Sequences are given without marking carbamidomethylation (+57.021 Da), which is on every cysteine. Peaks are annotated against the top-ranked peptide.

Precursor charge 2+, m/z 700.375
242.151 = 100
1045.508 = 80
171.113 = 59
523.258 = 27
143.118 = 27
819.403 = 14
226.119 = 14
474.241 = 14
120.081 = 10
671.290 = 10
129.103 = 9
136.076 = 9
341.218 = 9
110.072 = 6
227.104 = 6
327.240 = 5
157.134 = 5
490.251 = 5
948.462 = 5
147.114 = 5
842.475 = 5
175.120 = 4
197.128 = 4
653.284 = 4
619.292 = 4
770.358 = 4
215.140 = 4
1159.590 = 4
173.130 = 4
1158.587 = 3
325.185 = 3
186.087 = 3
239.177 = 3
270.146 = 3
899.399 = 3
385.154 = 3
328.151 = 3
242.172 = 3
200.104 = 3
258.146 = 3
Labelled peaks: {"147.114": "y1 +K", "490.251": "y4 +DVE", "619.292": "y5 +E", "819.403": "y7 +TV", "948.462": "y8 +E", "1045.508": "y9 +P", "523.258": "y9²⁺", "1158.587": "y10 +L", "171.113": "b2 +GI", "242.151": "b3 +A", "129.103": "y1-H2O", "258.146": "y2-H2O", "143.118": "a2", "227.104": "PE internal", "328.151": "PET internal", "671.290": "PETVED internal", "1159.590": "y10 M+1"}
ID: GIALPETVEDVEK (99%)
PTMs: none
Calculated mass: 1398.7242 Da
Intensity explained: 75%
Backbone bonds with an ion: 8 of 12
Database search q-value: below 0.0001
Source protein: Solute carrier family 22 member 3 (Slc22a3, Q9WTW5)
Position in protein: 517-529
Organism: Mus musculus
Measured neutral mass: 1398.735 Da

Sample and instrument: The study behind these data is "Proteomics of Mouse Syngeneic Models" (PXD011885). The sample under study is from Mus musculus. Sample conditions: strain: EL4; tumor type: T cell lymphoma; extract: membrane-enriched fraction. Digested with trypsin. Precursors were fragmented using HCD; instrument: Q Exactive.